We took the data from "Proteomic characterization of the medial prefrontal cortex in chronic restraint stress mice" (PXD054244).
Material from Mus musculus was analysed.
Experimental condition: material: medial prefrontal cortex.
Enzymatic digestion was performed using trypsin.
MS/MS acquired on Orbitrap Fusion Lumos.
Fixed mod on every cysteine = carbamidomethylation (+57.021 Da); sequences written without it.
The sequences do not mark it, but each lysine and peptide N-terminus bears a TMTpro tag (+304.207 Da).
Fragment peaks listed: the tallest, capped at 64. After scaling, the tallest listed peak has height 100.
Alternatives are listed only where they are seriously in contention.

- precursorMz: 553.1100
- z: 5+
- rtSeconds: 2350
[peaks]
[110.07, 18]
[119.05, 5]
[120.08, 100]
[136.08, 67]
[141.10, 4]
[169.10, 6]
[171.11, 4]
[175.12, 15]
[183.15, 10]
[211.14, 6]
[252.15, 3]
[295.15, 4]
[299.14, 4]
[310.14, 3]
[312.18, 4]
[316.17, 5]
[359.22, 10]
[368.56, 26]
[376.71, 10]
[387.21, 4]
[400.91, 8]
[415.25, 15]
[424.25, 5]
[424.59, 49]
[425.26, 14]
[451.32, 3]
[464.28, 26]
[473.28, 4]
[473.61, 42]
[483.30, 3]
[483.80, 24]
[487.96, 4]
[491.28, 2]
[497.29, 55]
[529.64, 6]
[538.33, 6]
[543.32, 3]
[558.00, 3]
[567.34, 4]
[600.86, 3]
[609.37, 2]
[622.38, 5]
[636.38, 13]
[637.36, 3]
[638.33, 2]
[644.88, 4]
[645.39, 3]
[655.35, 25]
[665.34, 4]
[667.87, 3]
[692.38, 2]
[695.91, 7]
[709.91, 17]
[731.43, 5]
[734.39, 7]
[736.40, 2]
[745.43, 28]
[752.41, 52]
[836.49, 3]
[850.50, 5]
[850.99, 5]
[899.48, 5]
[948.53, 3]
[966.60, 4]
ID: NKDHPAFAPLYFPTELHR
Match confidence: firm, 99%
Also possible: nothing close
Modified residues: only the fixed ones
Elemental formula: C117[13C]14H195N29[15N]4O32
Precursor mass error: +5.0 ppm
Explained intensity: 81%
Backbone bonds with an ion: 14 of 17
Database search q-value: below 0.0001
Protein: Heme oxygenase 2 (Hmox2, O70252)
Position in protein: 87-104
Residues whose order the peaks leave open: N1-D3, T14-E15
Explained peaks: 110.07 -> Imm-H | 120.08 -> Imm-F | 136.08 -> Imm-Y | 141.10 -> int PA-CO | 169.10 -> int PA | 175.12 -> y1 | 183.15 -> int PL-CO | 211.14 -> int PL | 295.15 -> y2-NH3 | 312.18 -> y2 | 316.17 -> int PAF | 368.56 -> b4³⁺ | 376.71 -> y6²⁺ | 387.21 -> int PAFA | 400.91 -> b5³⁺ | 424.59 -> b6³⁺ | 425.26 -> y3 | 473.61 -> b7³⁺ | 483.80 -> b3²⁺ | 497.29 -> b8³⁺ | 529.64 -> b9³⁺ | 543.32 -> b4-H2O²⁺ | 567.34 -> b10³⁺ | 600.86 -> b5²⁺ | 636.38 -> b6²⁺ | 638.33 -> y5-NH3 | 655.35 -> y5 | 709.91 -> b7²⁺ | 734.39 -> y6-H2O | 745.43 -> b8²⁺ | 752.41 -> y6 | 850.50 -> b10²⁺ | 899.48 -> y7 | 966.60 -> b3